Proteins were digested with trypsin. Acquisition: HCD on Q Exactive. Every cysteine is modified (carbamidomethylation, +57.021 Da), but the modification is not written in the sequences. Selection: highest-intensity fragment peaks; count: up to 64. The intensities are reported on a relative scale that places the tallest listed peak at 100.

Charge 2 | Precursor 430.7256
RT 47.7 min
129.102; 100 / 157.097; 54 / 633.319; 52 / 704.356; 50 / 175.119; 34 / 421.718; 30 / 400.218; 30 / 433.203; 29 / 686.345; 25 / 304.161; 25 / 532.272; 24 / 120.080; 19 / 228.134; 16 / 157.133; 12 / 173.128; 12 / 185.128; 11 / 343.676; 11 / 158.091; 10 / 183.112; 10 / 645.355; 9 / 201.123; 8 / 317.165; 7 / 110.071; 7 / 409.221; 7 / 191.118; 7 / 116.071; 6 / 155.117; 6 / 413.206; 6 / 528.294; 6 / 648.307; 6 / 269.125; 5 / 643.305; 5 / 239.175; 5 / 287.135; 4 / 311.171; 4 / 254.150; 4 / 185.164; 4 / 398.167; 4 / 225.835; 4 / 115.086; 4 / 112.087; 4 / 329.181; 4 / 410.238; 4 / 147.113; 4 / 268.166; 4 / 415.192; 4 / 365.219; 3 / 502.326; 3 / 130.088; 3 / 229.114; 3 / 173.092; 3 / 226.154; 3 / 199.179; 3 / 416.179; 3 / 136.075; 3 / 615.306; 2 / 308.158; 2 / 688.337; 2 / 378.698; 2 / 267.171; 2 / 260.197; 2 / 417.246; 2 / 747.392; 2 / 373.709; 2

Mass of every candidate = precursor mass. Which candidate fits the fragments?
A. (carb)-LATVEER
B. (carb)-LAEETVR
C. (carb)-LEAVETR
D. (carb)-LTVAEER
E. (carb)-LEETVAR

It's A: (carb)-LATVEER. Matched b and y ion counts: 10 for A, 7 for B, 4 for C, 6 for D and 5 for E.

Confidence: strong
Annotated peaks:
y1: 175.119
y2: 304.161
y3: 433.203
y4: 532.272
y5: 633.319
y5^2+: 317.165
y6: 704.356
b1: 157.097
b2: 228.134
b3: 329.181
y1-17: 158.091
y2-17: 287.135
y3-18: 415.192
y3-17: 416.179
y5-18: 615.306
y5-18^2+: 308.158
y6-18^2+: 343.676
b3-18: 311.171
b4-18: 410.238
a1: 129.102
precursor-18^2+: 421.718
internal-AT: 173.092
internal-TV-28: 173.128
internal-TV-18: 183.112
internal-TV: 201.123
imm R-17: 112.087